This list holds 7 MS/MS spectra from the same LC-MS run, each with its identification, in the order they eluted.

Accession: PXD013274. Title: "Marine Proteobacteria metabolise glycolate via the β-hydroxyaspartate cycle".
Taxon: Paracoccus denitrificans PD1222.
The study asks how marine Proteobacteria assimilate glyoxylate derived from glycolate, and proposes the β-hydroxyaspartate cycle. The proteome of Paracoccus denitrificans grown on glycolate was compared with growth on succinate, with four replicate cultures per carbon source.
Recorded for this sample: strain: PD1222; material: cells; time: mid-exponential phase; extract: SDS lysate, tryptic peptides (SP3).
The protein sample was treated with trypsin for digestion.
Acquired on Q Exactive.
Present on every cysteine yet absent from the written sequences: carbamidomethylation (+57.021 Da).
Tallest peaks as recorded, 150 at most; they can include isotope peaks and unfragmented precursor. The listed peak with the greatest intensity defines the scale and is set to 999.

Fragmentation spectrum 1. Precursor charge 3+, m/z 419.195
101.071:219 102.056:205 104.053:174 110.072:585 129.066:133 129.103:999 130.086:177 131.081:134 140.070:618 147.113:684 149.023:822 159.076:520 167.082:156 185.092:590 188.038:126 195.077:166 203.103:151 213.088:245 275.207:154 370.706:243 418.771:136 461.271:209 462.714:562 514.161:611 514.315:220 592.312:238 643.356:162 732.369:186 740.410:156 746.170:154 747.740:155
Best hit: ETTGAGM[Oxidation]MDAKK (0.85); other (0.15)
Backbone bonds with an ion: 5 of 11
Peaks accounted for:
ion	m/z
a1+	102.056
immonium M	104.053
y1-H2O+	129.103
y1-NH3+	130.086
y1+	147.113
a2+	203.103
b2-H2O+	213.088
y2+	275.207
y4+	461.271
y9++	462.714
y5+	592.312
y7-CH4SO+	732.369

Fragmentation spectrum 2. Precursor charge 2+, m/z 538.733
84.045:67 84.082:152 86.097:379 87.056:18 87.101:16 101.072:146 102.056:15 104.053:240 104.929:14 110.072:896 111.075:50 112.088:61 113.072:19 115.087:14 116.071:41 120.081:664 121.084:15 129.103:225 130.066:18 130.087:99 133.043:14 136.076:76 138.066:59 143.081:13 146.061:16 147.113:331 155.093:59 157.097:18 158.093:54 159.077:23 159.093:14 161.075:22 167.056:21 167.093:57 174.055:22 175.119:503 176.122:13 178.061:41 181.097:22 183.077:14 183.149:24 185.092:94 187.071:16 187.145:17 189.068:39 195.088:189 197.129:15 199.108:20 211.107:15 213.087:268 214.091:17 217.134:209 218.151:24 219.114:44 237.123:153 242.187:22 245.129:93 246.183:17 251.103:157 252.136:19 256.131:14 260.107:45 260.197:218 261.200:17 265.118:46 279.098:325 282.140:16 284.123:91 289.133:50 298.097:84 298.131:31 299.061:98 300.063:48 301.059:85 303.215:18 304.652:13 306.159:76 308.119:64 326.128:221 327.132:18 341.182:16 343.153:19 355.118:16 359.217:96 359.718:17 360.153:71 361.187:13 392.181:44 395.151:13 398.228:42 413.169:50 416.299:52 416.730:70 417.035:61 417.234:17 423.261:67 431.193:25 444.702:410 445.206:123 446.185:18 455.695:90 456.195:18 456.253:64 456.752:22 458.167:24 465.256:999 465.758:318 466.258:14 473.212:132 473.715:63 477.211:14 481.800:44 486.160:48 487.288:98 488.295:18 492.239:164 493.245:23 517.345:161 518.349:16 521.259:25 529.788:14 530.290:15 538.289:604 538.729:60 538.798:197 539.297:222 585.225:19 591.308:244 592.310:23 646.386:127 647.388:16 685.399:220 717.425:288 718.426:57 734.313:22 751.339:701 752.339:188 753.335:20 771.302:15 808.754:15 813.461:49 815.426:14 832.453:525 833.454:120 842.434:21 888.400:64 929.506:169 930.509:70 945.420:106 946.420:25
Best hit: MGHCVWMR (0.99)
Backbone bonds with an ion: 7 of 7
Peaks accounted for:
ion	m/z
immonium M	104.053
immonium H	110.072
immonium H 13C	111.075
immonium R-NH3	112.088
immonium C(cam)	133.043
y1-NH3+	158.093
immonium W	159.093
a2+	161.075
y1+	175.119
y1+ 13C	176.122
b2+	189.068
y2-NH3+	289.133
a3+	298.131
y2+	306.159
b3-H2O+	308.119
b3+	326.128
b3+ 13C	327.132
internal-GHC	355.118
y6++	444.702
y6++ 13C	445.206
internal-CVW	446.185
a4+	458.167
y7++	473.212
y7++ 13C	473.715
b4+	486.160
y3+	492.239
y3+ 13C	493.245
prec++	538.729
b5+	585.225
y4+	591.308
y4+ 13C	592.310
y5-NH3+	734.313
y5+	751.339
y5+ 13C	752.339
y5+ 13C2	753.335
b6+	771.302
y6+	888.400
y7+	945.420
y7+ 13C	946.420

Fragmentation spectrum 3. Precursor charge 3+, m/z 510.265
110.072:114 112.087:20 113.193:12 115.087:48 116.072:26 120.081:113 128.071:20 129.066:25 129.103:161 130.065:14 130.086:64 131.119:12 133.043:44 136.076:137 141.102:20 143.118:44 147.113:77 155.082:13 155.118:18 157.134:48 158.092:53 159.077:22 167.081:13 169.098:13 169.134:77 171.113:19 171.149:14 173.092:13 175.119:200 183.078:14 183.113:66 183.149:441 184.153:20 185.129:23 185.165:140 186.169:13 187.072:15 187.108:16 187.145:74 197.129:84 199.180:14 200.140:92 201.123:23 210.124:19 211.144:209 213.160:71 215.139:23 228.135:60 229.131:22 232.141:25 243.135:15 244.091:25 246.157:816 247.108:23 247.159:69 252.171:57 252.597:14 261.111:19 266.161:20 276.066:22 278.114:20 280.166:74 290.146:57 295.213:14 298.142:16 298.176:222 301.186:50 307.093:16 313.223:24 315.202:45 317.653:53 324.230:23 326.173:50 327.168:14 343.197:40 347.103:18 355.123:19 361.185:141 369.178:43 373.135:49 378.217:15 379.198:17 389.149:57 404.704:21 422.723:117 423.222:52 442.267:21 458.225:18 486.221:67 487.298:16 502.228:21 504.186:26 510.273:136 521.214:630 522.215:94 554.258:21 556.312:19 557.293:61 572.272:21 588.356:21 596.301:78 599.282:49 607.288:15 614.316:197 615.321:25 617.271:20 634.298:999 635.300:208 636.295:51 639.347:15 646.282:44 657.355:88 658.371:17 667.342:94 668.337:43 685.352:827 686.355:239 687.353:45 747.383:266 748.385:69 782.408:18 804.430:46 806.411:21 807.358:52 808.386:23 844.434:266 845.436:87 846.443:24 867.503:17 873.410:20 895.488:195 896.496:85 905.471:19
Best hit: KALEDGAPILCDAR (0.99)
Backbone bonds with an ion: 12 of 13
Peaks accounted for:
ion	m/z
immonium R-NH3	112.087
internal-GA	129.066
immonium C(cam)	133.043
internal-AP-CO	141.102
internal-AL-CO	157.134
y1-NH3+	158.092
internal-DA-CO	159.077
internal-AP	169.098
y1+	175.119
b2-NH3+	183.113
internal-PI-CO	183.149
internal-PI-CO 13C	184.153
internal-AL	185.129
internal-DA	187.072
b2+	200.140
internal-PI	211.144
internal-LE-CO	215.139
y2-NH3+	229.131
internal-LE	243.135
internal-DGA	244.091
y2+	246.157
y2+ 13C	247.159
y4-NH3++	252.597
y4++	261.111
internal-CD	276.066
b3-H2O+	295.213
b3+	313.223
y5++	317.653
internal-PIL	324.230
internal-CDA	347.103
y3+	361.185
internal-EDGA	373.135
internal-LCD	389.149
y7++	422.723
y7++ 13C	423.222
b4+	442.267
y4-NH3+	504.186
y4+	521.214
y4+ 13C	522.215
b5+	557.293
b6-H2O+	596.301
b6+	614.316
b6+ 13C	615.321
y5-NH3+	617.271
y5+	634.298
y5+ 13C	635.300
a7+	657.355
b7-H2O+	667.342
b7+	685.352
b7+ 13C	686.355
b7+ 13C2	687.353
y6+	747.383
y6+ 13C	748.385
b8+	782.408
y7+	844.434
y7+ 13C	845.436
y7+ 13C2	846.443
b9+	895.488
b9+ 13C	896.496

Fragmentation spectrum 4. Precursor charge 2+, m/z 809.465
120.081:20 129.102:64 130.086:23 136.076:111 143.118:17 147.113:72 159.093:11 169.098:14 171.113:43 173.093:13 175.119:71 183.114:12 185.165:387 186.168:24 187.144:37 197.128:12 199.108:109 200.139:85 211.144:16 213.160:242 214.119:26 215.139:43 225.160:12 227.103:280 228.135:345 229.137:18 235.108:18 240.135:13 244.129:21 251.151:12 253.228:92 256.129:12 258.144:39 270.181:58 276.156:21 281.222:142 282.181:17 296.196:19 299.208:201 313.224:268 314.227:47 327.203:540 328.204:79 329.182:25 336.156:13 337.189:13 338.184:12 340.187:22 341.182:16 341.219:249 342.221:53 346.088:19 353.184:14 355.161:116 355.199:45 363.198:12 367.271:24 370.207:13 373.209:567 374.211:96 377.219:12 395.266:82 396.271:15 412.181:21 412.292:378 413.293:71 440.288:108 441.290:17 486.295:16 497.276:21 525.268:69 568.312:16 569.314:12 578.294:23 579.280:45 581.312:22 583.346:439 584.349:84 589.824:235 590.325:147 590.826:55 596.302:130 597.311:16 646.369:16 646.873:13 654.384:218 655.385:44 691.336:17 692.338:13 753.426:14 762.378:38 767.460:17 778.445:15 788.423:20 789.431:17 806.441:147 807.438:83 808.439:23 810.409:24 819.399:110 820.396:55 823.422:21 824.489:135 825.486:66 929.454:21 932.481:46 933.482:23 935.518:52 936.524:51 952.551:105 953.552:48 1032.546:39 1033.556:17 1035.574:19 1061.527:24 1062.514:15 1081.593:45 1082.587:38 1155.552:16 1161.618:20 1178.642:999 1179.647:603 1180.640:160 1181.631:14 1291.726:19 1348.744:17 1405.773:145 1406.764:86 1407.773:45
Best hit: VLGGLPEQGLAPLPEK (0.99)
Backbone bonds with an ion: 14 of 15
Peaks accounted for:
ion	m/z
y1-H2O+	129.102
y1-NH3+	130.086
internal-LG-CO	143.118
y1+	147.113
internal-AP	169.098
internal-LG	171.113
a2+	185.165
a2+ 13C	186.168
internal-PE-CO	199.108
internal-LP	211.144
b2+	213.160
internal-PE	227.103
internal-LGG	228.135
internal-LGG 13C	229.137
y2-H2O+	258.144
b3+	270.181
y2+	276.156
internal-LAP	282.181
a4+	299.208
b4+	327.203
b4+ 13C	328.204
internal-LPE	340.187
internal-LGGL	341.219
internal-LGGL 13C	342.221
internal-PEQ	355.161
y3-H2O+	355.199
internal-QGLA	370.207
y3+	373.209
y3+ 13C	374.211
internal-LAPL	395.266
internal-LAPL 13C	396.271
internal-PEQG	412.181
a5+	412.292
a5+ 13C	413.293
b5+	440.288
b5+ 13C	441.290
y4+	486.295
internal-PEQGL	525.268
y11-NH3++	581.312
y5+	583.346
y5+ 13C	584.349
y11++	589.824
y11++ 13C	590.325
y11++ 13C2	590.826
internal-PEQGLA	596.302
internal-PEQGLA 13C	597.311
y12++	646.369
y12++ 13C	646.873
y6+	654.384
y6+ 13C	655.385
y7+	767.460
y8+	824.489
y8+ 13C	825.486
y9-NH3+	935.518
y9-NH3+ 13C	936.524
y9+	952.551
y9+ 13C	953.552
y10+	1081.593
y10+ 13C	1082.587
y11-NH3+	1161.618
y11+	1178.642
y11+ 13C	1179.647
y11+ 13C2	1180.640
y12+	1291.726
y13+	1348.744
y14+	1405.773

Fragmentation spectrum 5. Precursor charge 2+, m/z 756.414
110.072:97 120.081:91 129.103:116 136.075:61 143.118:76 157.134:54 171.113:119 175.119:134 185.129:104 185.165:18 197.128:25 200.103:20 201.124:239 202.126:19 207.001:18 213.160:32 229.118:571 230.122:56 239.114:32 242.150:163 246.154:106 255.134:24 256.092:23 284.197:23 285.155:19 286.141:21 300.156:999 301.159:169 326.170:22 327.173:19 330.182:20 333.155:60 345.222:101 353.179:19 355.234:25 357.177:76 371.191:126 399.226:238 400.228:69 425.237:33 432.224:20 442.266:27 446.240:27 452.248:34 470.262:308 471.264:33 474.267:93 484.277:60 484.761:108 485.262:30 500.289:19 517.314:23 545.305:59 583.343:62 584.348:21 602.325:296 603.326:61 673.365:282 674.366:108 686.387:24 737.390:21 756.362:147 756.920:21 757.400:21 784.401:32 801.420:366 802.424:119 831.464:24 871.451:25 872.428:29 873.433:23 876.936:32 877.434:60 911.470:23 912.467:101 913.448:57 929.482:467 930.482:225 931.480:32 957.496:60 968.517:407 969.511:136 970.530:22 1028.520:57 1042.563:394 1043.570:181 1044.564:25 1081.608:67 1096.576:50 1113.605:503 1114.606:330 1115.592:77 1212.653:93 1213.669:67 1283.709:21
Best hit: DLAVALQQAGAEVAR (0.99)
Backbone bonds with an ion: 13 of 14
Peaks accounted for:
ion	m/z
internal-AV-CO	143.118
internal-LA-CO	157.134
internal-AV	171.113
y1+	175.119
internal-LA	185.129
internal-QA	200.103
a2+	201.124
a2+ 13C	202.126
b2+	229.118
b2+ 13C	230.122
internal-LQ	242.150
y2+	246.154
internal-LAV	284.197
b3+	300.156
b3+ 13C	301.159
y3+	345.222
internal-LAVA	355.234
internal-GAEV	357.177
internal-AEVA	371.191
b4+	399.226
b4+ 13C	400.228
a5+	442.266
b5-H2O+	452.248
b5+	470.262
b5+ 13C	471.264
y4+	474.267
y5+	545.305
b6+	583.343
b6+ 13C	584.348
y6+	602.325
y6+ 13C	603.326
y7+	673.365
y7+ 13C	674.366
y8-NH3+	784.401
y8+	801.420
y8+ 13C	802.424
y9-H2O+	911.470
y9+	929.482
y9+ 13C	930.482
y9+ 13C2	931.480
y10+	1042.563
y10+ 13C	1043.570
y11-NH3+	1096.576
y11+	1113.605
y11+ 13C	1114.606
y13+	1283.709

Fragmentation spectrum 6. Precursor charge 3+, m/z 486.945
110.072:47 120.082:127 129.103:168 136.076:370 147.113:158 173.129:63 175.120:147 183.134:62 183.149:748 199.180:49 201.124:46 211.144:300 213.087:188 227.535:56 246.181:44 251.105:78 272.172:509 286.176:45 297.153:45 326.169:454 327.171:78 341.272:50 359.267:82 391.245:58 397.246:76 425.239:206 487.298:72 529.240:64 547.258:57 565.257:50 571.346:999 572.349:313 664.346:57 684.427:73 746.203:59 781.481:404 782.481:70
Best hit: YSTVGGIPLPDLVK (0.99)
Backbone bonds with an ion: 8 of 13
Peaks accounted for:
ion	m/z
y1-H2O+	129.103
immonium Y	136.076
y1+	147.113
internal-TV-CO	173.129
internal-IP-CO	183.149
internal-TV	201.124
internal-IP	211.144
internal-PD	213.087
y2+	246.181
b2+	251.105
y5++	286.176
internal-LPD	326.169
internal-LPD 13C	327.171
y3+	359.267
y7++	391.245
internal-PDLV	425.239
b6-H2O+	547.258
b6+	565.257
y5+	571.346
y5+ 13C	572.349
y6+	684.427
y7+	781.481
y7+ 13C	782.481

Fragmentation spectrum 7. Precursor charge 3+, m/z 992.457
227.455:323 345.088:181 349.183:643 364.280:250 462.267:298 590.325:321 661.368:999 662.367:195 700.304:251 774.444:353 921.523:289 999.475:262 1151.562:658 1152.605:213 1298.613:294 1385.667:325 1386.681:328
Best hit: ASEQFHWLNQGYESFDDFLAQLSSR (0.90)
Backbone bonds with an ion: 11 of 24
Peaks accounted for:
ion	m/z
y3+	349.183
y4+	462.267
y5+	590.325
y6+	661.368
y6+ 13C	662.367
b6+	700.304
y7+	774.444
y8+	921.523
b8+	999.475
y10+	1151.562
b11+	1298.613
y12+	1385.667
y12+ 13C	1386.681